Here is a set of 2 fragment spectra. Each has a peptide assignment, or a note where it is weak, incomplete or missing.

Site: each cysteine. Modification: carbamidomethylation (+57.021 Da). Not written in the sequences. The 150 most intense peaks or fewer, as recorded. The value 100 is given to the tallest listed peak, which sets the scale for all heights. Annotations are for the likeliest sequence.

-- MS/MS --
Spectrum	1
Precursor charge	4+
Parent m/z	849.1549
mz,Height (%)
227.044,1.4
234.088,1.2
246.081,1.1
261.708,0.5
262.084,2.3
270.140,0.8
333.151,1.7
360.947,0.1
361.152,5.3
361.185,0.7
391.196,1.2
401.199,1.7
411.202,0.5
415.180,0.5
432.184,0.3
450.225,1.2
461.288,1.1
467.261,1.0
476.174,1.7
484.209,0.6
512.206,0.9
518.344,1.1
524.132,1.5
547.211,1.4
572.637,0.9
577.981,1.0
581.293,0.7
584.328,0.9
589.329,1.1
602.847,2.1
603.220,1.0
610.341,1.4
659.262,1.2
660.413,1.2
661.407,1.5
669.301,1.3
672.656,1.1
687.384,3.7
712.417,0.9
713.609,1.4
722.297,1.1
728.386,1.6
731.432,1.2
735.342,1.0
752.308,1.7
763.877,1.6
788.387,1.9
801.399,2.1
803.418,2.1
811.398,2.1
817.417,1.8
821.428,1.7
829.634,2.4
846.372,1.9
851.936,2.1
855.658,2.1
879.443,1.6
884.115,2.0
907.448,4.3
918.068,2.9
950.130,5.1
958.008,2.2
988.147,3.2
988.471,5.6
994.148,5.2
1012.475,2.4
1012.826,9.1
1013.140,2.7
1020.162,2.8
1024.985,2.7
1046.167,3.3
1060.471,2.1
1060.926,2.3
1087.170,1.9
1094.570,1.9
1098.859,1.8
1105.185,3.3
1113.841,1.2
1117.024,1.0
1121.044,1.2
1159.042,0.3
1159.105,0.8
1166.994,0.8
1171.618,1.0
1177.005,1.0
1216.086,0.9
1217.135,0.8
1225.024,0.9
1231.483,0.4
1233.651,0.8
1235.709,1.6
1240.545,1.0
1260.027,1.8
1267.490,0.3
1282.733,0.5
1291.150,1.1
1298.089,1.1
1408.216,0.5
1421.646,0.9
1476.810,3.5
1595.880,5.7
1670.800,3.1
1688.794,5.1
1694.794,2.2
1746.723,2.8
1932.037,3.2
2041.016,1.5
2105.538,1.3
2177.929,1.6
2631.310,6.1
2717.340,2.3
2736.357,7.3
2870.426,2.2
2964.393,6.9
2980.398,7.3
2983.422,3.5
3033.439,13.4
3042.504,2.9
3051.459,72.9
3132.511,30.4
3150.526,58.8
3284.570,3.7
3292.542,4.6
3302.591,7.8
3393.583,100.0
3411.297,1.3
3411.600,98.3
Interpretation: no peptide assigned
Neutral mass: 3392.590 Da

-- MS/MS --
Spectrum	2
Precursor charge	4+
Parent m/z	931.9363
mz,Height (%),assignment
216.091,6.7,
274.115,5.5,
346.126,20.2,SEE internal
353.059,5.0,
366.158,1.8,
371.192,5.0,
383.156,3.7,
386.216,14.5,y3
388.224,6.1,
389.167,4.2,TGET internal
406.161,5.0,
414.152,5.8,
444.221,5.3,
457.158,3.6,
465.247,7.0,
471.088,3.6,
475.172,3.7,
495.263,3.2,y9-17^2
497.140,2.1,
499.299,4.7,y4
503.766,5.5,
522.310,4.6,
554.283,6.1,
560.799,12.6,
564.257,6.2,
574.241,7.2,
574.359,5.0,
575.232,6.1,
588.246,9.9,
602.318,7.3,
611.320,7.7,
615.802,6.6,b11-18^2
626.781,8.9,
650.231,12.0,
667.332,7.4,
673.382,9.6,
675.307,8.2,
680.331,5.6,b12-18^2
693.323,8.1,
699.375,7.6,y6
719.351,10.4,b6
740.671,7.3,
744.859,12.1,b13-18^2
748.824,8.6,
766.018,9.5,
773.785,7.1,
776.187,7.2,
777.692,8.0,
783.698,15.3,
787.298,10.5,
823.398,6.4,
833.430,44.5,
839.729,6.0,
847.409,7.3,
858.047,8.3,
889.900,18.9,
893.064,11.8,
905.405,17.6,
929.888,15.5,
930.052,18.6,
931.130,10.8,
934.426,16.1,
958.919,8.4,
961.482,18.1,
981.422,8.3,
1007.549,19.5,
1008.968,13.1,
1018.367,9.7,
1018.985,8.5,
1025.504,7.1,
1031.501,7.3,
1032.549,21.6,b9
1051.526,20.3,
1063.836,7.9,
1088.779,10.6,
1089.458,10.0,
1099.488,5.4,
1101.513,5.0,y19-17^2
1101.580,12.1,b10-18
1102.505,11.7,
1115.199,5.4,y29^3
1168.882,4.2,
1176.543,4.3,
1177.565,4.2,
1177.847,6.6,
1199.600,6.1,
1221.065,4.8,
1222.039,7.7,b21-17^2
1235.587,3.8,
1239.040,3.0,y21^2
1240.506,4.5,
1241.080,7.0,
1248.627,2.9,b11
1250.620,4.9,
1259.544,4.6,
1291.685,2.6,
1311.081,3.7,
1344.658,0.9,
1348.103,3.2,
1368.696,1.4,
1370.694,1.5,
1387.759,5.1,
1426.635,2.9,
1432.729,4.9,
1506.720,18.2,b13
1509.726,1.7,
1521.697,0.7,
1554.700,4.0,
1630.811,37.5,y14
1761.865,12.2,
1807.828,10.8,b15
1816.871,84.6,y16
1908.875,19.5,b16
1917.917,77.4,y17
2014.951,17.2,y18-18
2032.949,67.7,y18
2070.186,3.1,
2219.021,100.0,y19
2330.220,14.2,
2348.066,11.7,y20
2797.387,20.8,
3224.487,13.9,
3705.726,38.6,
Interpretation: YFAHSILTVSEEEWN[Deamidated]TGETYTCVVAHEALPNR
Posterior probability: 0.80
Also possible: another sequence or form (prob. 0.20)
Neutral mass: 3723.716 Da

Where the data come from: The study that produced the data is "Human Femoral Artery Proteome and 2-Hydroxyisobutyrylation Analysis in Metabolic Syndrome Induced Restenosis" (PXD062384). The sample under study is from Homo sapiens. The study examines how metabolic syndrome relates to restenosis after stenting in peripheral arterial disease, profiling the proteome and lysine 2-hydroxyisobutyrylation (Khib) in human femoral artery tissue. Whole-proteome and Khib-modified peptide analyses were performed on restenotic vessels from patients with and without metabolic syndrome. The proteins were cleaved with trypsin. Spectra were acquired on timsTOF Pro. Multiply charged fragments may be listed at their singly charged m/z, since the data were charge-deconvoluted.